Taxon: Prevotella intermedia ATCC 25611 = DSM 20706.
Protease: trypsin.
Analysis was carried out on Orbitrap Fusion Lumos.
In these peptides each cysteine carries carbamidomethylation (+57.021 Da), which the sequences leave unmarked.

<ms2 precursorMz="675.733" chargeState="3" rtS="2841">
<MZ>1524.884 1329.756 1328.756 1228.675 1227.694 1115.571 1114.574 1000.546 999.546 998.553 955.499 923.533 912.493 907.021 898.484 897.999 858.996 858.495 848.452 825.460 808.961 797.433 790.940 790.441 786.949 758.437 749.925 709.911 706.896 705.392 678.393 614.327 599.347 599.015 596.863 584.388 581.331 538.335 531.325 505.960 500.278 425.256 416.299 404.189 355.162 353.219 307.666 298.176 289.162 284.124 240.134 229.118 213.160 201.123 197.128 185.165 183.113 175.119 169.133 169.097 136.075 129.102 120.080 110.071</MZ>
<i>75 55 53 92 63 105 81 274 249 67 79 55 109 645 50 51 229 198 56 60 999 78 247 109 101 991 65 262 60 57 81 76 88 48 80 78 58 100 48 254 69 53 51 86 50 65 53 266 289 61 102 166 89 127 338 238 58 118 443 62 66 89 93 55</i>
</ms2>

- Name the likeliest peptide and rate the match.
  IVPVTPPELRPLVPLDGGR (confident, 99%)

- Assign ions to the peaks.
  {"VP-CO internal": 169.133, "y(1)+": 175.119, "VT-H2O internal": 183.113, "a(2)+": 185.165, "VP internal": 197.128, "VT internal": 201.123, "b(2)+": 213.160, "LD internal": 229.118, "y(3)+": 289.162, "PVT internal": 298.176, "y(6)++": 307.666, "y(4)+": 404.189, "y(11)++": 596.863, "y(6)+": 614.327, "y(13)++": 709.911, "y(14)-NH3++": 749.925, "y(14)++": 758.437, "y(15)++": 808.961, "y(16)++": 858.495, "y(16)++ iso1": 858.996, "y(17)++": 907.021, "y(9)+": 923.533}

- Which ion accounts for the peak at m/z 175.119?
  The peak at m/z 175.119 belongs to y(1)+, i.e. the last residue (R), charge 1+.

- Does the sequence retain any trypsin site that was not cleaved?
  There are none.

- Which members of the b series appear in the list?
  b2.

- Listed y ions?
  y1, y3, y4, y6, y9, y11, y13, y14, y15, y16 and y17.